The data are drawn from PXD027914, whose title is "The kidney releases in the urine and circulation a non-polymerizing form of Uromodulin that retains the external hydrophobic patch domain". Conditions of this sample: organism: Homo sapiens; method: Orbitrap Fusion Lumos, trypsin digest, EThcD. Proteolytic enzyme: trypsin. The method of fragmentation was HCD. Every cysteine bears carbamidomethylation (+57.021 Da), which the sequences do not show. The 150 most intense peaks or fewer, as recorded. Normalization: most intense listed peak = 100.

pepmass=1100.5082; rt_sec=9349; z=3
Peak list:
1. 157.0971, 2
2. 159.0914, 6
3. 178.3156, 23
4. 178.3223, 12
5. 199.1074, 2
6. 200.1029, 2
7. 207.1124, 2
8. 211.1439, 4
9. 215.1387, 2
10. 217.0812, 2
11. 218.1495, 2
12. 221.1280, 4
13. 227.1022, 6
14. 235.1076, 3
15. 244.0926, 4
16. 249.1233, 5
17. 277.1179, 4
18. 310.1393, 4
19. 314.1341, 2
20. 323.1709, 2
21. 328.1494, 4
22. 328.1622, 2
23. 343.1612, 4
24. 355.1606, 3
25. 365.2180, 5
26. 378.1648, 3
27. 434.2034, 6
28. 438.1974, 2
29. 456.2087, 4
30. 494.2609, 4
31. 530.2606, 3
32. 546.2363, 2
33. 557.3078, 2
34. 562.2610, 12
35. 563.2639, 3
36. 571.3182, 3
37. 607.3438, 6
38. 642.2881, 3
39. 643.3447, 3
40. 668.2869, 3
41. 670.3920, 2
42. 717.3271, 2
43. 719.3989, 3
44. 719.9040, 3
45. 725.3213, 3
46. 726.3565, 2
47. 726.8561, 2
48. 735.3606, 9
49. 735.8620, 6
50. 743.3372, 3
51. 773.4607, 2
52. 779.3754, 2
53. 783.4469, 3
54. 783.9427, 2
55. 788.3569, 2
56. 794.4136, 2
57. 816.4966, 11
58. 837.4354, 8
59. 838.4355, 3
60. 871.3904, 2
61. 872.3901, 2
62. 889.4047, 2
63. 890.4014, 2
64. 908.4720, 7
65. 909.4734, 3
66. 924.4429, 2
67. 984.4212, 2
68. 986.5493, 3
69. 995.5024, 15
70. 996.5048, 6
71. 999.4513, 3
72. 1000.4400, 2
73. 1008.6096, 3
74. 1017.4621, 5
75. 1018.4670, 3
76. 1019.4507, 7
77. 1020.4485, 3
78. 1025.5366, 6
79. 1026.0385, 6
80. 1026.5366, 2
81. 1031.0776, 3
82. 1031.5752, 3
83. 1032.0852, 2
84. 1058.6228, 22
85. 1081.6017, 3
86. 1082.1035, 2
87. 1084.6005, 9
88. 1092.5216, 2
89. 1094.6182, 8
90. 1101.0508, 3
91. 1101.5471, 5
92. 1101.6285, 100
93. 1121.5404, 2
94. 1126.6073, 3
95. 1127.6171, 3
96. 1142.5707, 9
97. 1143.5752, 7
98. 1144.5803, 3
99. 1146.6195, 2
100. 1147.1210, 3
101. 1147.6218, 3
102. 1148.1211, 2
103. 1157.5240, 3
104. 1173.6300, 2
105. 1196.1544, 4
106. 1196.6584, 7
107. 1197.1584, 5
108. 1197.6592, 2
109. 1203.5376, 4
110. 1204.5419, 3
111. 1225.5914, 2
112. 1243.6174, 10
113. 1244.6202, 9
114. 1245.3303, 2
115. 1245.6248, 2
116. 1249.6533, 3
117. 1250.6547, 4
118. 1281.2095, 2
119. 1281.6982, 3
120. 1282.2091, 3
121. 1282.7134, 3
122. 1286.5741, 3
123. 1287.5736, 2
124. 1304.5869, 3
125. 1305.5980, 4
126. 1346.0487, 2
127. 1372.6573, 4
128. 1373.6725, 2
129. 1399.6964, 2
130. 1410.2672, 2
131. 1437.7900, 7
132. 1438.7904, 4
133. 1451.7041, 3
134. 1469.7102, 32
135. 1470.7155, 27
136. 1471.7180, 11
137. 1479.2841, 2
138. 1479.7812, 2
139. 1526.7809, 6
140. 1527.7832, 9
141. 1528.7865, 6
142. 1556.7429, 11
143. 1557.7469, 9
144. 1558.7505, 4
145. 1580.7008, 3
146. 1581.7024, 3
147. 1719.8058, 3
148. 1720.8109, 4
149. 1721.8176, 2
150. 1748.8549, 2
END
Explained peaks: 1469.7102 [y(13)], 1470.7155 [y(13) 13C], 995.5024 [y(9)], 562.2610 [b(5)], 1471.7180 [y(13) 13C2], 1556.7429 [y(14)], 1243.6174 [y(11)], 1557.7469 [y(14) 13C], 735.3606 [y(13)++], 1142.5707 [y(10)], 1244.6202 [y(11) 13C], 837.4354 [y(7)], 1143.5752 [y(10) 13C], 908.4720 [y(8)], 735.8620 [y(13)++ 13C], 159.0914 [W immonium], 996.5048 [y(9) 13C], 607.3438 [y(5)], 434.2034 [b(4)], 365.2180 [y(3)], 1017.4621 [b(9)], 1203.5376 [b(10)], 310.1393 [int PET-H2O], 1372.6573 [y(12)], 1558.7505 [y(14) 13C2], 1720.8109 [y(15) 13C], 1305.5980 [b(11) 13C], 328.1494 [int PET], 494.2609 [y(4)], 456.2087 [int QPET], 1719.8058 [y(15)], 1304.5869 [b(11)], 642.2881 [b(6)-NH3], 235.1076 [b(2)], 563.2639 [int QWTF], 838.4355 [y(7) 13C], 378.1648 [int TFE], 1286.5741 [b(11)-H2O], 1144.5803 [y(10) 13C2], 1581.7024 [b(13) 13C], 743.3372 [int PETQWT], 1018.4670 [b(9) 13C], 1204.5419 [b(10) 13C], 1451.7041 [y(13)-H2O], 1580.7008 [b(13)], 999.4513 [b(9)-H2O], 909.4734 [y(8) 13C], 355.1606 [int QPE], 1000.4400 [b(9)-NH3], 1721.8176 [y(15) 13C2], 726.3565 [y(13)-H2O++], 1245.6248 [y(11) 13C2], 218.1495 [y(2)], 890.4014 [b(8) 13C], 726.8561 [y(13)-H2O++ 13C], 788.3569 [b(7)], 889.4047 [b(8)], 207.1124 [a(2)], 328.1622 [int AQQ], 314.1341 [int SPE], 1287.5736 [b(11)-H2O 13C], 1373.6725 [y(12) 13C], 871.3904 [b(8)-H2O]
Top candidate: YAAQQPETQWTFEYSPETFSATELEFAK [confident, 99%]
Precursor mass error: +1.4 ppm | Share of listed intensity explained: 43% | Precursor neutral mass: 3298.503 Da | Order not shown by the fragments: Y1-A2, A3-Q4, P6-E7, F12-E13, T22-E23, A27-K28